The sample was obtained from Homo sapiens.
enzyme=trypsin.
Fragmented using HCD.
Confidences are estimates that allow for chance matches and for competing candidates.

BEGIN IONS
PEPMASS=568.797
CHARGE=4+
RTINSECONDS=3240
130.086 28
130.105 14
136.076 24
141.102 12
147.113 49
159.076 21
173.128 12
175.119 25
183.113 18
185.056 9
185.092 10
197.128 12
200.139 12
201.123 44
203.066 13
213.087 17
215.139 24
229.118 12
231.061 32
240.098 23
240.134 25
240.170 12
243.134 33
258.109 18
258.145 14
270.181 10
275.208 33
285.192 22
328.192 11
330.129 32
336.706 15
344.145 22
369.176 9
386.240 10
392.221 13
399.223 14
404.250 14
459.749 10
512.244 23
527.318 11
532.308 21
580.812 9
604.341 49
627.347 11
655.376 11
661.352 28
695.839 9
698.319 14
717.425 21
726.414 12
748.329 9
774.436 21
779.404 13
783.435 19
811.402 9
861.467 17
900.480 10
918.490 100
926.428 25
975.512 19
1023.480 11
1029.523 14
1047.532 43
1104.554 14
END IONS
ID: (carb)-IKLEQQVDDLEGSLEQEKK
Estimated confidence: near certain, 99%
Mods: carbamylation on the N-terminus
Formula: C96H162N26O37
Bonds covered: 15 of 18
Order not fixed by the main ion series: I1-K2, L3-E4
What each peak is:
  130.086 y1-NH3
  147.113 y1
  173.128 internal-SL-CO
  183.113 internal-SL-H2O
  201.123 internal-SL
  203.066 internal-DD-CO
  215.139 internal-LE-CO
  229.118 internal-DL
  231.061 internal-DD
  240.098 internal-EQ-H2O
  243.134 internal-LE
  258.109 internal-EQ
  258.145 y4-NH3²⁺
  275.208 y2
  285.192 b2
  328.192 b5²⁺
  330.129 internal-VDD
  344.145 internal-DDL
  386.240 y3-H2O
  392.221 b6²⁺
  404.250 y3
  459.749 y8²⁺
  527.318 b4
  532.308 y4
  580.812 y10²⁺
  655.376 b5
  661.352 y5
  695.839 y12²⁺
  774.436 y6
  783.435 b6
  861.467 y7
  900.480 y8-H2O
  918.490 y8
  1029.523 y9-H2O
  1047.532 y9